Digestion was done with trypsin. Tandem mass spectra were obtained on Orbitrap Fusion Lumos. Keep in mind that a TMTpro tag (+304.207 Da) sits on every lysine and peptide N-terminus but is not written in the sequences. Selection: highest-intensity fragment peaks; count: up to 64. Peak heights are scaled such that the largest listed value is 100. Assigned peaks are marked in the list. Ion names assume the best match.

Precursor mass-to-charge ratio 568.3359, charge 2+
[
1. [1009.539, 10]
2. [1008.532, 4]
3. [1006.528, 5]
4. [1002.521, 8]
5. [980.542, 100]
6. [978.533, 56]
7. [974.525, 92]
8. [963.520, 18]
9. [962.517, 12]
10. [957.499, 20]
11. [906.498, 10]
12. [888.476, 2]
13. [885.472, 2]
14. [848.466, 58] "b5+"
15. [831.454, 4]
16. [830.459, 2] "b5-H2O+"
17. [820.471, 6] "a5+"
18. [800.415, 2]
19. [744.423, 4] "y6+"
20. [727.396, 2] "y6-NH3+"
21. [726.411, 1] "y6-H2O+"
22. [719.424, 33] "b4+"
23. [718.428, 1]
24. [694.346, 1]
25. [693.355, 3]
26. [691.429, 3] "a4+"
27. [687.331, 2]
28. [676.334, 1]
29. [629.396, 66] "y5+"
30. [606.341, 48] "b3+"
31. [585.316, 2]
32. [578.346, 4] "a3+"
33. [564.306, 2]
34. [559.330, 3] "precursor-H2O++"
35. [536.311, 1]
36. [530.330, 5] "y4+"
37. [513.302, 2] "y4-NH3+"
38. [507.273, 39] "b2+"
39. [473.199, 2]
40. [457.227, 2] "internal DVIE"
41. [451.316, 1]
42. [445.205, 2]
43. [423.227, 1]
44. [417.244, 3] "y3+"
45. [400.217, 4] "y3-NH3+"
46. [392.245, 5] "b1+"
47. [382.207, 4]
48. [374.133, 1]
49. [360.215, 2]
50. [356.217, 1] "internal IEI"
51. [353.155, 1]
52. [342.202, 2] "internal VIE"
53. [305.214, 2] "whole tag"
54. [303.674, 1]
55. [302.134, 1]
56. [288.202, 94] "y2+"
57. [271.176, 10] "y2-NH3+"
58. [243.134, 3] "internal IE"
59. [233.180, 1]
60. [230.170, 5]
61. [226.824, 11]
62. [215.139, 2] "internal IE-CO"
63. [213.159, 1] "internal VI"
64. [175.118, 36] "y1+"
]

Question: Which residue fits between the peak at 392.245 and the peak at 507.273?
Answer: With a residue mass of 115.027, aspartate (D) matches the gap of 115.028.

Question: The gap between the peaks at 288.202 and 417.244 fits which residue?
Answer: The gap equals 129.042 and corresponds to glutamate (E), which has a residue mass of 129.043.

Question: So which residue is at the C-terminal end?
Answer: Arginine, R.

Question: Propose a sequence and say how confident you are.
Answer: {"SDVIEIR": "99%"}

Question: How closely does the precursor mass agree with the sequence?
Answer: Calc. m/z 568.3357, error +0.3 ppm.

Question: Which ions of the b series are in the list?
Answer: b1, b2, b3, b4 and b5.

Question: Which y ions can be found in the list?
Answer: y1, y2, y3, y4, y5 and y6.

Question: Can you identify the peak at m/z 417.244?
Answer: The peak at m/z 417.244 belongs to y3+, i.e. the last 3 residues (EIR), charge 1+.